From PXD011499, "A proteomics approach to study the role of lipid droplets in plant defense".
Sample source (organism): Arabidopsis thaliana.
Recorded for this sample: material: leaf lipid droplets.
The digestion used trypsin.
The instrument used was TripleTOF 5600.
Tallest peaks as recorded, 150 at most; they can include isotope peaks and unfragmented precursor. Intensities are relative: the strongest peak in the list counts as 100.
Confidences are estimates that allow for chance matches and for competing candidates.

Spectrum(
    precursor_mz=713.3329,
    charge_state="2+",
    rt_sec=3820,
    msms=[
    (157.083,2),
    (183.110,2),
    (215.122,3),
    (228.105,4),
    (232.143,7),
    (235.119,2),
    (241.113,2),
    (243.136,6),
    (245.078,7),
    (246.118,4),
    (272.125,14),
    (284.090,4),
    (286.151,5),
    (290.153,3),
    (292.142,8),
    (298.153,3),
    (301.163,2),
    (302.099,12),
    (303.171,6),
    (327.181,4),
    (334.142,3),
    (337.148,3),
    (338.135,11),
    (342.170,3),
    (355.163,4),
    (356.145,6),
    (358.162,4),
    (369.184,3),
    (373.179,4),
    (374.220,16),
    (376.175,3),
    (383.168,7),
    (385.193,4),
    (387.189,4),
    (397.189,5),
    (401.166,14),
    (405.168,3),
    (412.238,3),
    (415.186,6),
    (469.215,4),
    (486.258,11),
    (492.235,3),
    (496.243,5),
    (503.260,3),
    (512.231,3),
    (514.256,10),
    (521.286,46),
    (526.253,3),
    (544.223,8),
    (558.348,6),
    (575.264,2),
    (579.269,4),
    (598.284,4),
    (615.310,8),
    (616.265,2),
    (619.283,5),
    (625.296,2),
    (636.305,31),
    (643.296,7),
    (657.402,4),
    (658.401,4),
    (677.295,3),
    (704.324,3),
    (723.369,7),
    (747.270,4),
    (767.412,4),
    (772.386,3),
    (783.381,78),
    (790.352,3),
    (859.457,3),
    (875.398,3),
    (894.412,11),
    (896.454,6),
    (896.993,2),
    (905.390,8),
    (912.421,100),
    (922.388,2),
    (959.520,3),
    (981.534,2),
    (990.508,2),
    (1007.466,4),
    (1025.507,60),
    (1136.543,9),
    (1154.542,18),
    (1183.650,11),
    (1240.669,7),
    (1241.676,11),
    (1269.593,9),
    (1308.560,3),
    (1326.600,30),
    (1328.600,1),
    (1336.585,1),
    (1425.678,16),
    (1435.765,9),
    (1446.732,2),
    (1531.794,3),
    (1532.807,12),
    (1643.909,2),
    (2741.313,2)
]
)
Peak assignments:
- 232.143: y2
- 374.220: y4
- 521.286: y5
- 636.305: y6
- 783.381: y7
- 912.421: y8
- 1025.507: y9
- 1154.542: y10
- 1269.593: y11
- 1326.600: y12
- 272.125: b3
- 401.166: b4
- 514.256: b5
- 643.296: b6
- 790.352: b7
- 905.390: b8
- 286.151: y3-NH3
- 619.283: y6-NH3
- 894.412: y8-H2O
- 1136.543: y10-H2O
- 1308.560: y12-H2O
- 496.243: b5-H2O
- 625.296: b6-H2O
- 486.258: a5
- 704.324: parent-H2O++
- 1425.678: parent
- 243.136: internal-EL
- 245.078: internal-DE
- 284.090: internal-GDE-H2O
- 290.153: internal-FAA
- 302.099: internal-GDE
- 334.142: internal-DFA
- 358.162: internal-DEL
- 415.186: internal-GDEL
Candidate peptides:
* VGDELEFDFAAGR [0.99]
Modified residues: none; Elemental formula: C63H92N16O22; Calculated mass: 1424.6572 Da; Mass error: -4.2 ppm; Backbone bonds with an ion: 10 of 12; Protein match: Blue copper protein (BCB, Q07488); Protein positions: 53-65; Organism: Arabidopsis thaliana; Precursor neutral mass: 1424.651 Da; Residues the ladder does not order: G12-R13